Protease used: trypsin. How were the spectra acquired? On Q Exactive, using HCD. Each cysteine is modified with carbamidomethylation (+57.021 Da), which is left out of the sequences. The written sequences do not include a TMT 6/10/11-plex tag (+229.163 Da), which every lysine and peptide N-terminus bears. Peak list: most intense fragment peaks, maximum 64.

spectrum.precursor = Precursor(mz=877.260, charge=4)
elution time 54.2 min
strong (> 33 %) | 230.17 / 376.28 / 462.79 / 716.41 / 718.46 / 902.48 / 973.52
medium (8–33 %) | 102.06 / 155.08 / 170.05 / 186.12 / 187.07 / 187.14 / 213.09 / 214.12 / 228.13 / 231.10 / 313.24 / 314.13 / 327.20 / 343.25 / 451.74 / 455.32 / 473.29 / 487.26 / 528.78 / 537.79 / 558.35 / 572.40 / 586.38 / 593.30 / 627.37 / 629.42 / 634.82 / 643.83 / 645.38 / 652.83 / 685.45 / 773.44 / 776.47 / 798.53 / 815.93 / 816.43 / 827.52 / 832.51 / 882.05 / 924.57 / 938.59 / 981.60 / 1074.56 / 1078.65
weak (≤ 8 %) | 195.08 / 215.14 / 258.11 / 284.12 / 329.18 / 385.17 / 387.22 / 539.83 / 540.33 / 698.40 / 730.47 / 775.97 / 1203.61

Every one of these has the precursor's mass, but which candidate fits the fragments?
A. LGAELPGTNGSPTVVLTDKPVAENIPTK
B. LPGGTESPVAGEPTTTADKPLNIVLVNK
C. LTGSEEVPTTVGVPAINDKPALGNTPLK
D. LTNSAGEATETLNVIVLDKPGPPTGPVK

D
Matched b and y ion counts: 2 for A, 3 for B, 2 for C and 24 for D.

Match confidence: 0.99
Ion assignments: 102.06 immonium E, 155.08 internal PG, 186.12 internal NV-CO, 187.07 internal GE, 187.14 internal TL-CO, 213.09 internal TE-H2O, 214.12 internal NV, 215.14 internal TL, 228.13 internal LN, 230.17 intact tag, 231.10 internal TE, 258.11 internal AGE, 327.20 internal LNV, 329.18 internal TLN, 343.25 b1, 376.28 y1, 455.32 internal KP, 462.79 y7^2+, 473.29 internal DK, 539.83 y9^2+, 540.33 y9^2+ isotope, 558.35 b3, 572.40 y3, 586.38 internal LDK, 627.37 b4-H2O, 629.42 y4, 645.38 b4, 685.45 internal VLDK, 698.40 b5-H2O, 716.41 b5, 718.46 y10^2+, 730.47 y5, 773.44 b6, 775.97 y11^2+, 776.47 y11^2+ isotope, 827.52 y6, 832.51 y12^2+, 882.05 y13^2+, 902.48 b7, 924.57 y7, 938.59 y14^2+, 973.52 b8, 981.60 y8, 1074.56 b9, 1078.65 y9, 1203.61 b10